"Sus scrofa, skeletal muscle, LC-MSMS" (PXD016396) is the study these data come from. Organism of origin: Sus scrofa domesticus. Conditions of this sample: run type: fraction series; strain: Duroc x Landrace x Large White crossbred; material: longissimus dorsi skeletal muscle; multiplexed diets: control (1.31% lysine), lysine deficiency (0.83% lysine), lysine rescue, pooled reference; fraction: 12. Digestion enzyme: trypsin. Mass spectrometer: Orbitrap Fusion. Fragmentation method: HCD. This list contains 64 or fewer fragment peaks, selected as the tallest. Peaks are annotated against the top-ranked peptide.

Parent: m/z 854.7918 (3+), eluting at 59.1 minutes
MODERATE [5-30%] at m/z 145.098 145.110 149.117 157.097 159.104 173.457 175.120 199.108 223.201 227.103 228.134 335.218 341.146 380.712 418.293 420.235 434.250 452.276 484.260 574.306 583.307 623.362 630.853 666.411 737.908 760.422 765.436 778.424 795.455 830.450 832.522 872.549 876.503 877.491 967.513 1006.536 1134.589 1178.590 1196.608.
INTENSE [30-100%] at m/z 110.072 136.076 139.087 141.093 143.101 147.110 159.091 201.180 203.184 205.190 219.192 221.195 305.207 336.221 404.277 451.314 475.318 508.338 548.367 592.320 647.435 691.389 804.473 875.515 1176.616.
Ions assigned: y1 at 451.31, y3 at 647.44, y6 at 832.52, b1 at 434.25, b3 at 592.32, b4 at 691.39, b5 at 804.47, b6 at 875.52, b8 at 1176.62, b3-H2O at 574.31, int PEN at 341.15, immonium W at 159.09
Top hit: [iTRAQ8plex]-ESAVLAWDVPENDGGAPVK[iTRAQ8plex]
Match confidence: 98%
Mods: an iTRAQ 8-plex tag on the N-terminus and an iTRAQ 8-plex tag on K19; Chemical formula: C100[13C]14H180N28[15N]2O36; Calculated mass: 2561.3587 Da; Precursor error: -2.0 ppm